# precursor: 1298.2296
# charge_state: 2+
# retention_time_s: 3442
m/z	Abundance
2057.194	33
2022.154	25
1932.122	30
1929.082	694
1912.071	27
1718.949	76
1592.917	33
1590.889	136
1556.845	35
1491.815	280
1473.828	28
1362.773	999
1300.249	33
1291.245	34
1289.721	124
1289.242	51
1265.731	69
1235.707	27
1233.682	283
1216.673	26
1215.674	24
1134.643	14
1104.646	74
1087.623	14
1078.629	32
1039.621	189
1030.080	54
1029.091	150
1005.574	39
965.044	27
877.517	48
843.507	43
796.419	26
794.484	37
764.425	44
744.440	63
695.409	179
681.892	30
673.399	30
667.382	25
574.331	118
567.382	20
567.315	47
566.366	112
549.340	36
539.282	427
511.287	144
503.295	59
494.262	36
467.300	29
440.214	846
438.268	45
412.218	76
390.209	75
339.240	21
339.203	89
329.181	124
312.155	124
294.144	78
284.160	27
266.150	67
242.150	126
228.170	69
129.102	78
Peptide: [Gln->pyro-Glu]-QSLQVKPLQVEPPEPVVAVALGASR, near certain, 99%
Mass error: +0.6 ppm; Matched intensity: 87%; Bond coverage: 17 of 24; From protein: Mucosal addressin cell adhesion molecule 1 (MADCAM1, Q13477); Taxon: Homo sapiens; Order not shown by the fragments: Q1-L3, P13-E14, P15-V16, G22-R25
Explained peaks: {"y(14)+": 1362.773, "b(4)+": 440.214, "y(19)+": 1929.082, "b(5)+": 539.282, "b(11)+": 1233.682, "y(15)+": 1491.815, "y(11)+": 1039.621, "y(20)++": 1029.091, "a(5)+": 511.287, "y(16)+": 1590.889, "internal-LQ": 242.150, "precursor-NH3++": 1289.721, "b(3)+": 312.155, "internal-SLQ": 329.181, "y(6)+": 574.331, "internal-PLQ": 339.203, "b(3)-H2O+": 294.144, "y(17)+": 1718.949, "a(4)+": 412.218, "y(4)+": 390.209, "b(10)+": 1104.646, "internal-VK": 228.170, "y(13)+": 1265.731, "y(8)+": 744.440, "y(5)+": 503.295, "precursor-H2O++": 1289.242, "b(8)+": 877.517, "internal-PLQVE": 567.315, "b(7)+": 764.425, "y(9)+": 843.507, "b(9)+": 1005.574, "b(14)+": 1556.845, "y(20)+": 2057.194, "y(21)++": 1078.629, "y(14)++": 681.892, "y(7)+": 673.399, "internal-KPLQ": 467.300, "y(19)-NH3+": 1912.071, "a(3)+": 284.160, "y(19)++": 965.044, "b(11)-NH3+": 1216.673, "b(19)+": 2022.154, "b(6)+": 667.382, "b(11)-H2O+": 1215.674, "internal-KPL": 339.240, "b(10)-NH3+": 1087.623}

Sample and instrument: The biological material was derived from Homo sapiens. Fragmentation by HCD.